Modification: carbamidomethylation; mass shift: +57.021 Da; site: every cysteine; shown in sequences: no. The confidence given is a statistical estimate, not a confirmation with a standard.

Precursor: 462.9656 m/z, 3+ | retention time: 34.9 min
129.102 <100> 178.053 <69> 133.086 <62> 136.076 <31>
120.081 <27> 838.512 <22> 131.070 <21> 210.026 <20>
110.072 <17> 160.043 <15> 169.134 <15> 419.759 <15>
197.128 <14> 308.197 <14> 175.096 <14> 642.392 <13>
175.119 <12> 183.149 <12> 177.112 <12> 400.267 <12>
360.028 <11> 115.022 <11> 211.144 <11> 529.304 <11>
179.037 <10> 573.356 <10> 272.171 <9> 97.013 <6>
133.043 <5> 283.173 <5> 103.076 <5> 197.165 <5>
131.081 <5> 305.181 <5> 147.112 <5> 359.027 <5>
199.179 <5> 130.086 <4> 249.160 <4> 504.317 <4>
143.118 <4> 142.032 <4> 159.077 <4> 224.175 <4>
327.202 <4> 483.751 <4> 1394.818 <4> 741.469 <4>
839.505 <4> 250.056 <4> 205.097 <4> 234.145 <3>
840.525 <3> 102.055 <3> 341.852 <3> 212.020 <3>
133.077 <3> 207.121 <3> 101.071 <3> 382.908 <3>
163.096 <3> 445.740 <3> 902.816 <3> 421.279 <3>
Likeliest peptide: KLPPLPVIEKPR, almost certain, 99%
Modifications: none
Molecular formula: C66H115N17O15
Monoisotopic mass: 1385.8759 Da
Mass error: -0.6 ppm
Intensity explained: 16%
Precursor neutral mass: 1385.875 Da
Annotation: 102.06 [immonium E] | 175.12 [y1] | 224.18 [b2-H2O] | 272.17 [y2] | 400.27 [y3] | 419.76 [y7²⁺] | 421.28 [b8-NH3²⁺] | 529.30 [y4] | 573.36 [y10²⁺] | 642.39 [y5] | 741.47 [y6] | 838.51 [y7]

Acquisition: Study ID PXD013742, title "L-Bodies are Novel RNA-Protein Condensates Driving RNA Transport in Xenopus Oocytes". The sample derives from Xenopus laevis. Conditions of this sample: material: oocyte lysate, cross-linked, size-exclusion void-volume fractions; time: stage II oocyte. The protein sample was treated with trypsin for digestion. What were the spectra measured on? Q Exactive.